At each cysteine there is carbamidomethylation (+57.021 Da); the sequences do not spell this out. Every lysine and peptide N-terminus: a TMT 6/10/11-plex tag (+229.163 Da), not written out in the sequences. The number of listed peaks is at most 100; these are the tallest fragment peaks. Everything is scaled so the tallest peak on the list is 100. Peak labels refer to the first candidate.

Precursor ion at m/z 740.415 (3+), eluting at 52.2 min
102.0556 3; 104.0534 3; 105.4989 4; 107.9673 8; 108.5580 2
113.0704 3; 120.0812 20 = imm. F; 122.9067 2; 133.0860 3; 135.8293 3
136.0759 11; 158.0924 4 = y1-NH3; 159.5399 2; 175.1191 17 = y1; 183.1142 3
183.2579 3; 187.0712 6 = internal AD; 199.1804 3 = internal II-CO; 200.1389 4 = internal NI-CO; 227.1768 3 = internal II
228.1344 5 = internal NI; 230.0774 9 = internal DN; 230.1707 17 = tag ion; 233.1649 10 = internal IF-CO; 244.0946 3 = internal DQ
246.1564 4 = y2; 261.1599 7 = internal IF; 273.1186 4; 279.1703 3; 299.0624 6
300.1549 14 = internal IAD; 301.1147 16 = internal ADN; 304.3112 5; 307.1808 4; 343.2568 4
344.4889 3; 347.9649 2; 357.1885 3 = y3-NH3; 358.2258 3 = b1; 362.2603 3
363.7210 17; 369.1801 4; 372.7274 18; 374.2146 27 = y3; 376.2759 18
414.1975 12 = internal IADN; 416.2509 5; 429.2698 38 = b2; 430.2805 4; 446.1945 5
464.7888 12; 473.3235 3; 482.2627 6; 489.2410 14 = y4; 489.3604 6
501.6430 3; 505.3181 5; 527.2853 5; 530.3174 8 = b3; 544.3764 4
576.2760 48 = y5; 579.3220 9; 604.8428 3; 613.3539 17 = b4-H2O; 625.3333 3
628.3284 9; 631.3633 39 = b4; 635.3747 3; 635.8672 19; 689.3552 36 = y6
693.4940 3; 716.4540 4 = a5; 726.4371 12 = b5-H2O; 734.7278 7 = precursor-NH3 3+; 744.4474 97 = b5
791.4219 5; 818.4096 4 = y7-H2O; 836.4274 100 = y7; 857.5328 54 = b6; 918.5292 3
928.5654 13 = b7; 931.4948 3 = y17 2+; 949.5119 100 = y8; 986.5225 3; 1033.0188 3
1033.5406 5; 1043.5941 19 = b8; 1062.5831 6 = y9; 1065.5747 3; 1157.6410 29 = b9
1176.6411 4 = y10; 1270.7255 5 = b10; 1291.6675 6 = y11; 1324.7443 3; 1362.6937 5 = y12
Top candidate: QATTIIADNIIFLSDQAR (near certain)
Molecular formula: C95[13C]4H164N25[15N]O31 | Intensity explained: 76% | Cleavages seen: 17 of 17 | Protein match: Single-stranded DNA-binding protein, mitochondrial (Ssbp1, P28042) | Protein positions: 128-145 | Species: Rattus norvegicus | Order not fixed by the main ion series: none

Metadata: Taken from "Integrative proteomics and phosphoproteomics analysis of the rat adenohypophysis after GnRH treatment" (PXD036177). organism=Rattus norvegicus. The enzyme used for digestion was trypsin. Fragmentation by HCD; spectra measured on Q Exactive HF.